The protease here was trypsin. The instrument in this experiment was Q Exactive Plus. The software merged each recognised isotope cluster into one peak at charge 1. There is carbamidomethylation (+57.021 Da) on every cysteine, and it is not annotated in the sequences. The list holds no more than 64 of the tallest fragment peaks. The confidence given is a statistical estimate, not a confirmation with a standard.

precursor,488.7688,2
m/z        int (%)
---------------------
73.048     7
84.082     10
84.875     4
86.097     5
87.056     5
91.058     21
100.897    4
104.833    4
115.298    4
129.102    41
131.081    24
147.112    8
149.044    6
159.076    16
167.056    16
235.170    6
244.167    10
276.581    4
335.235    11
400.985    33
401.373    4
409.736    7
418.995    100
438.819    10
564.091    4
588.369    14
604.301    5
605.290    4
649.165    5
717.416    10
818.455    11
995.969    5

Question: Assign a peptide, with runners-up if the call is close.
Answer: SATEAEIKK (99%)

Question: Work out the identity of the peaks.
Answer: y1 (147.112), y5 (588.369), y6 (717.416), y7 (818.455), y7^2+ (409.736), b2 (159.076), y1-H2O (129.102), a2 (131.081), imm K-NH3 (84.082), imm L/I (86.097)

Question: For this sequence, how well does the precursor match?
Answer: Theoretical m/z 488.7691; mass error -0.6 ppm.

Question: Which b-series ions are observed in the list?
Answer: b2.

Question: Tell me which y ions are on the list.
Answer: y1, y5, y6 and y7.